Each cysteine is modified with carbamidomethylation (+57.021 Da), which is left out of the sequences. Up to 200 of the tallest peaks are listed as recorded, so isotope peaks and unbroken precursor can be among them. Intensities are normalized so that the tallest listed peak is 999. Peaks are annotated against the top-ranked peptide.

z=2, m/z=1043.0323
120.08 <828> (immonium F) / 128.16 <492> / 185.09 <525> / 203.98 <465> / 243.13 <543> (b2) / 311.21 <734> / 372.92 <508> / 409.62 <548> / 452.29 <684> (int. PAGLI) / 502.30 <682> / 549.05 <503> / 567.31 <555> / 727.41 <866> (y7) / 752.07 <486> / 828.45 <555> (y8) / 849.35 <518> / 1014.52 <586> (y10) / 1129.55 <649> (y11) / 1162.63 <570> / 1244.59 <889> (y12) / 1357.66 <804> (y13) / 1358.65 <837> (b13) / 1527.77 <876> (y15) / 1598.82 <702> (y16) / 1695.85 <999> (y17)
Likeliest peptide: IEFPAGLIDDGETPEAAALR (0.99)
Theoretical neutral mass: 2084.0426 Da | Error: +3.6 ppm | Share of listed intensity explained: 60% | Cleavages seen: 10 of 19 | Protein: ADP-sugar pyrophosphatase (NUDT5, Q9UKK9) | Position in protein: 92-111 | Species: Homo sapiens | Precursor neutral mass: 2084.050 Da | Termini: one end was not made by the enzyme | Residues whose order the peaks leave open: I1-E2, G6-L7, G11-E12, P14-R20

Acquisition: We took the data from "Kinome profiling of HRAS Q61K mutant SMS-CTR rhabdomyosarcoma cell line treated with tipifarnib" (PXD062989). Sample organism: Homo sapiens. Recorded for this sample: strain: SMS-CTR; material: rhabdomyosarcoma cell line; genotype: HRAS Q61K mutant; extract: multiplexed kinase inhibitor bead enrichment. The digest was prepared with trypsin. Acquisition: HCD on Q Exactive HF.